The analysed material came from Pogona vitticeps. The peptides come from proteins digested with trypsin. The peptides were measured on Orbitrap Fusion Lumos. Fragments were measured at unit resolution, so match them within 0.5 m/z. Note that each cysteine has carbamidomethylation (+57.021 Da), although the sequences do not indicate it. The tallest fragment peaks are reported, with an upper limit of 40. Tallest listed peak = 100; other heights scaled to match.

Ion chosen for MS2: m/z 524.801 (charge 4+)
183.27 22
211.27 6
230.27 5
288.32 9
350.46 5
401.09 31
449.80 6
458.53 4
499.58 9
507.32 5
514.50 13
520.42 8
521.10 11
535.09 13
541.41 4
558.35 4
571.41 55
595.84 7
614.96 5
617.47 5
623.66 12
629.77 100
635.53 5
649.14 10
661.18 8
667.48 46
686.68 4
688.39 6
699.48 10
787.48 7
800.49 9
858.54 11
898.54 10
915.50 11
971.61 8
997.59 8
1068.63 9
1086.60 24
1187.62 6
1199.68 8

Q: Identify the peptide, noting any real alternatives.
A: PITYRPVAVALDTKGPEIR - confident

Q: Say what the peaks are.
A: 288.32 = y2, 571.41 = y5, 699.48 = y6, 350.46 = y6++, 800.49 = y7, 401.09 = y7++, 915.50 = y8, 458.53 = y8++, 635.53 = y12++, 595.84 = y16+++, 629.77 = y17+++, 667.48 = y18+++, 211.27 = b2, 898.54 = b8, 449.80 = b8++, 997.59 = b9, 499.58 = b9++, 1068.63 = b10, 535.09 = b10++, 649.14 = b12++, 183.27 = a2, 514.50 = y4 or y9++, 623.66 = y17-H2O+++ or y17-NH3+++, 520.42 = prec-H2O++++

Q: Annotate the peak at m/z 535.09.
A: Ion b10++ is the peak at m/z 535.09: the first 10 residues (PITYRPVAVA), charge 2+.

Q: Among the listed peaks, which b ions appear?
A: b2, b8, b9, b10 and b12.